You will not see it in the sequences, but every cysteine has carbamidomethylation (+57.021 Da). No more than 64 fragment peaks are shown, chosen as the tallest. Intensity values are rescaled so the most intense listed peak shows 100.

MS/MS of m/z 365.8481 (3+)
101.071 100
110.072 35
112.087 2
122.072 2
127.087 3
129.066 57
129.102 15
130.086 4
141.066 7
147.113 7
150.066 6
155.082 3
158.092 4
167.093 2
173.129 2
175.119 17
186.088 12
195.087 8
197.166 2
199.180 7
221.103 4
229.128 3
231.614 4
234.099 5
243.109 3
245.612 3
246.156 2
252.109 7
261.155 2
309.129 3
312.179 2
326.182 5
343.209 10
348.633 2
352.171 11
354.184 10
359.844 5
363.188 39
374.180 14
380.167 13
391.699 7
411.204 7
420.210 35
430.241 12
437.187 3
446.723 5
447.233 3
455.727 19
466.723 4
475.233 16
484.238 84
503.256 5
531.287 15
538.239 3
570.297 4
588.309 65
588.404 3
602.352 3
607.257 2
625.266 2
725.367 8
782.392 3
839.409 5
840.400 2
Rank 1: GAGAGGHGTSPAR
How sure: almost certain, 99%
Other contenders: none found
Mods: none | Formula: C43H70N18O16 | Calculated mass: 1094.5217 Da | Share of listed intensity explained: 81% | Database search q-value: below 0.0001 | Measured neutral mass: 1094.522 Da | Stretches of unproven order: G1-A2
Assigned peaks: 101.071 -> a2; 110.072 -> immonium H; 112.087 -> immonium R-NH3; 129.066 -> b2; 158.092 -> a3; 167.093 -> int. GH-CO; 175.119 -> y1; 186.088 -> b3; 195.087 -> int. GH; 229.128 -> y2-NH3; 243.109 -> int. GAGG; 245.612 -> b7-H2O^2+; 246.156 -> y2; 252.109 -> int. GGH; 309.129 -> int. GGHG; 326.182 -> y3-NH3; 343.209 -> y3; 354.184 -> y7-H2O^2+; 359.844 -> p-H2O^3+; 363.188 -> y7^2+; 391.699 -> y8^2+; 411.204 -> y9-H2O^2+; 420.210 -> y9^2+; 430.241 -> y4; 446.723 -> y10-H2O^2+; 455.727 -> y10^2+; 475.233 -> y11-H2O^2+; 484.238 -> y11^2+; 531.287 -> y5; 570.297 -> y6-H2O; 588.309 -> y6; 725.367 -> y7; 782.392 -> y8; 839.409 -> y9

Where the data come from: The sample originates from Marchantia polymorpha. Conditions of this sample: run type: fraction series; material: thallus with rhizoids; pooled conditions: Tak-1, Tak-2, Mpfer-1, Mpmri-1; extract: strong cation exchange fractionation; fraction: SCX fraction 8. Digestion of the proteins employed trypsin. The fragmentation method was HCD, and the measurements were made on Q Exactive Plus.